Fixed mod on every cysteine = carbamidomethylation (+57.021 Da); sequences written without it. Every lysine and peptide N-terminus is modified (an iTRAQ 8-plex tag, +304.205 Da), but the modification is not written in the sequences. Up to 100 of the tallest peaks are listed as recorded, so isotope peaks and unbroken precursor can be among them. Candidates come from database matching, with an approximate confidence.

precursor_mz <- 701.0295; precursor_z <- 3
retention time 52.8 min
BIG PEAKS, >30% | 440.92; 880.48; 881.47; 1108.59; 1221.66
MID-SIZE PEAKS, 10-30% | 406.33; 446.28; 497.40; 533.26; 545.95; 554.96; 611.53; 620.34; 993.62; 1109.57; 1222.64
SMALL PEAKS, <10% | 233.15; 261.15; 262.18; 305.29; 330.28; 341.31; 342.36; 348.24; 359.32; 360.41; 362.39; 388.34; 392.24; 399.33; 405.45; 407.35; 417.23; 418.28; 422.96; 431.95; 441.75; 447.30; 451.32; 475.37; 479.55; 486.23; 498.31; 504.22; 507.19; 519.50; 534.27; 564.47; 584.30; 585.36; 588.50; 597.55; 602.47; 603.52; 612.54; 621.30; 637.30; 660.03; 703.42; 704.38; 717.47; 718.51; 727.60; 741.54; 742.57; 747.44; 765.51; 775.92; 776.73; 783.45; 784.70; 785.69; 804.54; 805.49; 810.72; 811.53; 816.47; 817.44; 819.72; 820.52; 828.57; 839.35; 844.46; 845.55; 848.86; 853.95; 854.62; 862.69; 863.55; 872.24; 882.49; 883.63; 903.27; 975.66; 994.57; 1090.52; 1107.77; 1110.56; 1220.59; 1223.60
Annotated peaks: 359.32: y3; 446.28: y4; 533.26: y5; 620.34: y6; 783.45: y7; 440.92: y8^2; 497.40: y9^2; 554.96: y10^2; 1221.66: y11; 406.33: b1; 717.47: b4; 660.03: b9^2; 828.57: b12^2; 872.24: b13^2; 545.95: y10-H2O^2; 775.92: b11-H2O^2; 611.53: y11^2 or b8^2; 880.48: y8 or b5; 993.62: b6 or y9; 1108.59: y10 or b7; 360.41: y3 M+1; 407.35: b1 M+1; 447.30: y4 M+1; 534.27: y5 M+1; 621.30: y6 M+1; 718.51: b4 M+1; 1222.64: y11 M+1
Best match: TPVDYIDLPYSSSPSR (0.99)
Molecular formula: C87[13C]7H145N22[15N]O31; Calculated monoisotopic mass: 2100.0682 Da; Bonds covered: 11 of 15; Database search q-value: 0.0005

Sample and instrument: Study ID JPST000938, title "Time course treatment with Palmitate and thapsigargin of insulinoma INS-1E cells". The biological material was derived from Rattus rattus. Experimental condition: material: INS-1E insulinoma cells; strain: INS-1E. Digestion protease: trypsin. Fragment spectra were generated by CID and measured on LTQ Orbitrap Velos. Fragment masses are of low resolution, good to about 0.5 m/z.